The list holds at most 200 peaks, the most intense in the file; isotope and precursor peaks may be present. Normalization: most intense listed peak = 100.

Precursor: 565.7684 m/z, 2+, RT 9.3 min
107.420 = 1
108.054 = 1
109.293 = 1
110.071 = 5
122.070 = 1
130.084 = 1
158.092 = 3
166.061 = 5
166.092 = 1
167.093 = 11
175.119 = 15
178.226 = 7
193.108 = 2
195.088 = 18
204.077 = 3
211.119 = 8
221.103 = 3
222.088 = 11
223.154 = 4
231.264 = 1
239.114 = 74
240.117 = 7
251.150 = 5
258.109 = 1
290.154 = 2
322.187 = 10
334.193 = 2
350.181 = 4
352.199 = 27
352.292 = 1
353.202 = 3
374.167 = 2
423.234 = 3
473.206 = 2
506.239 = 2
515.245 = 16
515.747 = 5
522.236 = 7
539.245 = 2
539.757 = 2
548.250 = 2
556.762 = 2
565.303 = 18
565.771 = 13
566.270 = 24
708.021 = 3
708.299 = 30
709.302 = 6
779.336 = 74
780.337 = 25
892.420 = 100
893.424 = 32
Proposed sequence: THLAGEMTDR (confidence 99%)
Calculated monoisotopic mass: 1129.5186 Da
Error: +3.2 ppm
Share of listed intensity explained: 79%
Bonds covered: 6 of 9
Precursor neutral mass: 1129.522 Da
Residues the ladder does not order: G5-E6, M7-D9
Identified fragments: 110.071 [immonium H], 158.092 [y1-17], 175.119 [y1], 211.119 [a2], 221.103 [b2-18], 223.154 [internal-HL-28], 239.114 [b2], 240.117 [b2 M+1], 251.150 [internal-HL], 258.109 [internal-AGE], 322.187 [internal-HLA], 352.199 [b3], 353.202 [b3 M+1], 374.167 [y3-17], 423.234 [b4], 506.239 [y9-18^2+], 515.245 [y9^2+], 515.747 [y9^2+ M+1], 522.236 [y4], 556.762 [precursor-18^2+], 565.771 [precursor^2+], 708.299 [y6], 709.302 [y6 M+1], 779.336 [y7], 780.337 [y7 M+1], 892.420 [y8], 893.424 [y8 M+1]

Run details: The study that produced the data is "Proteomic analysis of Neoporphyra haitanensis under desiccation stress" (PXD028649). The sample was obtained from Pyropia haitanensis. Recorded for this sample: material: thalli; treatment: desiccation to 5% relative water content. Digestion enzyme: trypsin. MS instrument: Orbitrap Fusion Lumos | fragmentation: HCD.